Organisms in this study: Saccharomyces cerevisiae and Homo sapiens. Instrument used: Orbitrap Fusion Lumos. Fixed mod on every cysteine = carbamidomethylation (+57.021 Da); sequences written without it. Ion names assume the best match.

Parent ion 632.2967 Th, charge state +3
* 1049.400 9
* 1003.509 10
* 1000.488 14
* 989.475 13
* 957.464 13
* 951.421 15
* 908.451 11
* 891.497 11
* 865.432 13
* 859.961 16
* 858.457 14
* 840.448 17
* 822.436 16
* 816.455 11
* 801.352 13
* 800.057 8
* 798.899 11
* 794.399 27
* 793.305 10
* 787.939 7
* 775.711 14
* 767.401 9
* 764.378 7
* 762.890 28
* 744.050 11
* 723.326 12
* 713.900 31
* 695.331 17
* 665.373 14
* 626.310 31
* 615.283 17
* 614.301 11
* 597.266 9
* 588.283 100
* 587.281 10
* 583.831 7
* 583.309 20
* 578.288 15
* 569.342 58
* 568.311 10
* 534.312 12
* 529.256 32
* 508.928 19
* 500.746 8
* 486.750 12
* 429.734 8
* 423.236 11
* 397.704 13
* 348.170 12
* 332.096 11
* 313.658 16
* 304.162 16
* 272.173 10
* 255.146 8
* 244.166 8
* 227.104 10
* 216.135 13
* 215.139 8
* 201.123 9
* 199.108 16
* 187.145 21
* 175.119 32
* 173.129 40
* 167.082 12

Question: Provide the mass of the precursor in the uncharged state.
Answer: That works out to 1893.868 Da: (m/z − 1.00728) × 3.

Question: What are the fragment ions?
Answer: {"175.119": "y1 +R", "272.173": "y2 +P", "529.256": "y4 +PC", "626.310": "y5 +P", "313.658": "y5^2", "793.305": "y6 +S[Phospho]", "201.123": "b2 +SL", "840.448": "b8", "1003.509": "b9 +Y", "255.146": "y2-NH3", "695.331": "y6-H3PO4", "348.170": "y6-H3PO4^2", "794.399": "y7-H3PO4", "397.704": "y7-H3PO4^2", "957.464": "y8-H3PO4", "578.288": "y10-H3PO4^2", "798.899": "y14-H3PO4^2", "822.436": "b8-H2O", "173.129": "a2"}

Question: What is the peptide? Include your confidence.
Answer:
1. SLSKPEPTYVS[Phospho]PPCPR (99%)

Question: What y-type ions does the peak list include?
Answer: y1, y2, y4, y5 and y6.